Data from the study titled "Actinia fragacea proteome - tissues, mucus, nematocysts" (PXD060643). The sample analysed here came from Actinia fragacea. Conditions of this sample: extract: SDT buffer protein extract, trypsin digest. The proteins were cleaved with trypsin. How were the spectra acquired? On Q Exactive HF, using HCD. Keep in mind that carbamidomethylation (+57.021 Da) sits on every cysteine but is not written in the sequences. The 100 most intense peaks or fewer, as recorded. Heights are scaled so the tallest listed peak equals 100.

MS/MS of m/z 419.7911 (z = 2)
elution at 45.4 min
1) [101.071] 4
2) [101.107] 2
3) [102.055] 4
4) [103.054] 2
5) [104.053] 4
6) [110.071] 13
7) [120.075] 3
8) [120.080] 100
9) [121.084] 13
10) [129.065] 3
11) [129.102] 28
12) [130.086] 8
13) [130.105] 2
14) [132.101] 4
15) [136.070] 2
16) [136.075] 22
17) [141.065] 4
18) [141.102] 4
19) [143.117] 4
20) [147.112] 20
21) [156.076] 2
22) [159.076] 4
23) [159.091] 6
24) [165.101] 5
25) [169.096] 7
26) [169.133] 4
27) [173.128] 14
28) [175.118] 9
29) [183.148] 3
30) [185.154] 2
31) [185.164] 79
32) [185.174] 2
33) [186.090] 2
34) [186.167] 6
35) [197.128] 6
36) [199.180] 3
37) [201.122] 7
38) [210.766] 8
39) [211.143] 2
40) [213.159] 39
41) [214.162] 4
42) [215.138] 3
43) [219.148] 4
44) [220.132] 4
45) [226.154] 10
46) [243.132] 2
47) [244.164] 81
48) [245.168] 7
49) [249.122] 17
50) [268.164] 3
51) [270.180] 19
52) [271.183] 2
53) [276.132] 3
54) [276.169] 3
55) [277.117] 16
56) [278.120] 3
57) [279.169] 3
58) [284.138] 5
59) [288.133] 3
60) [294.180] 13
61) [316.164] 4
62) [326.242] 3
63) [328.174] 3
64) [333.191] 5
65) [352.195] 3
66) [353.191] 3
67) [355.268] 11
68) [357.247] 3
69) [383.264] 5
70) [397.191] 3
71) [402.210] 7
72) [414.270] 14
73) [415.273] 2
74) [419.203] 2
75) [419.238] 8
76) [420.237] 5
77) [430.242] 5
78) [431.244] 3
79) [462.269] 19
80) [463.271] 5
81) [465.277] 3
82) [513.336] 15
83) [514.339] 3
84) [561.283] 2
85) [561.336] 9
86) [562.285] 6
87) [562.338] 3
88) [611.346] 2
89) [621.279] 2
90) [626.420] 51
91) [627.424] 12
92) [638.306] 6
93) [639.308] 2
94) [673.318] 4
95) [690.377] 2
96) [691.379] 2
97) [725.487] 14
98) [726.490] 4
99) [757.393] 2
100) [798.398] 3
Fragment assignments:
147.112: y1
244.164: y2
357.247: y3
414.270: y4
513.336: y5
626.420: y6
725.487: y7
213.159: b2
326.242: b3
129.102: y1-H2O
130.086: y1-NH3
226.154: y2-H2O
185.164: a2
268.164: GLP internal
270.180: LVG internal
383.264: LVGL internal
101.107: imm(K)
130.105: y1-H2O iso1
186.167: a2 iso1
214.162: b2 iso1
245.168: y2 iso1
271.183: LVG internal iso1
415.273: y4 iso1
514.339: y5 iso1
627.424: y6 iso1
726.490: y7 iso1
Rank 1: IVLVGLPK 0.99
Elemental formula: C41H75N9O9
Calculated mass: 837.5688 Da
Precursor mass error: -1.3 ppm
Bonds covered: 7 of 7
Order not fixed by the main ion series: none